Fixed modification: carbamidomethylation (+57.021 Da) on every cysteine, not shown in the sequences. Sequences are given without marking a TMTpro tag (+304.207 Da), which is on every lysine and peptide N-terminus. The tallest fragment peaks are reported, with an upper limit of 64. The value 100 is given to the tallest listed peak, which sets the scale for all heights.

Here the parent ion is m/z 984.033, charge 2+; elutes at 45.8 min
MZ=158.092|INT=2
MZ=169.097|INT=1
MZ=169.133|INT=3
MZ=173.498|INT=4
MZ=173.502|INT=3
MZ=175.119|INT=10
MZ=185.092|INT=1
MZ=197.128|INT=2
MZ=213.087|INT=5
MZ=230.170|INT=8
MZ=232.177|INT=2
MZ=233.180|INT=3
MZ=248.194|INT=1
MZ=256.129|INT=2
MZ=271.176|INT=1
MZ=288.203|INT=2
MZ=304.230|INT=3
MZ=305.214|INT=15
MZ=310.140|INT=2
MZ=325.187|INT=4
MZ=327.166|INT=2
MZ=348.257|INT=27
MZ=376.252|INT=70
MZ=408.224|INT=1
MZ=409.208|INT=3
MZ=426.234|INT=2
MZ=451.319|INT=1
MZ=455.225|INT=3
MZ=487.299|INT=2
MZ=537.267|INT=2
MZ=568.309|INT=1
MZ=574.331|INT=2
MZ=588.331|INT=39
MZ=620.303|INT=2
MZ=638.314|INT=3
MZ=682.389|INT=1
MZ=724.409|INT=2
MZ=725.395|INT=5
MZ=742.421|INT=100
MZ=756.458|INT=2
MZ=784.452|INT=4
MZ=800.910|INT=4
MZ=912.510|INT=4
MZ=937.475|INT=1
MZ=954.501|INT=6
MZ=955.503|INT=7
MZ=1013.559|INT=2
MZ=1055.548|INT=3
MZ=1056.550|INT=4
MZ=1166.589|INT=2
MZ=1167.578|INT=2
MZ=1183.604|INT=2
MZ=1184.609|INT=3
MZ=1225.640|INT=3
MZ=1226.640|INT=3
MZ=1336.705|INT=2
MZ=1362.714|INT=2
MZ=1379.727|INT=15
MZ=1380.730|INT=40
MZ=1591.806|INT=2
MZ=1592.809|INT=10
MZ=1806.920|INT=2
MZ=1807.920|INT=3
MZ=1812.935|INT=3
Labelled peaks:
y1: 175.119
y2: 288.203
y4: 487.299
y5: 574.331
y7: 742.421
y9: 954.501
y10: 1055.548
y11: 1183.604
y13: 1379.727
y15: 1591.806
b1: 376.252
b3: 588.331
b5: 784.452
b6: 912.510
b7: 1013.559
b9: 1225.640
y1-NH3: 158.092
y2-NH3: 271.176
y7-H2O: 724.409
y7-NH3: 725.395
y9-NH3: 937.475
y11-NH3: 1166.589
a1: 348.257
a5: 756.458
internal-PA: 169.097
internal-PV-CO: 169.133
internal-PD-CO: 185.092
internal-PV: 197.128
internal-PD: 213.087
internal-PAS: 256.129
internal-PDP: 310.140
internal-PVQ: 325.187
internal-QTP: 327.166
internal-PDPV: 409.208
internal-PVQT: 426.234
internal-PASAQ: 455.225
internal-PDPVQ: 537.267
internal-PASAQL: 568.309
internal-PDPVQT: 638.314
tag ion: 305.214
y9 isotope: 955.503
y10 isotope: 1056.550
b9 isotope: 1226.640
Matches:
1. APDPVQTPDPASAQLR, almost certain, 99%
Mods: only the fixed ones
Chemical formula: C79[13C]7H140N22[15N]2O28
Explained intensity: 79%
Bonds covered: 10 of 15
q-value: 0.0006
Protein: Acyl-CoA (8-3)-desaturase (Fads1, Q920R3)
Neutral mass: 1966.051 Da

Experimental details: Sample origin: Rattus norvegicus. Sample conditions: material: whole brain. The sample was digested using trypsin. The mass spectrometer used was Orbitrap Fusion, with HCD as the fragmentation method.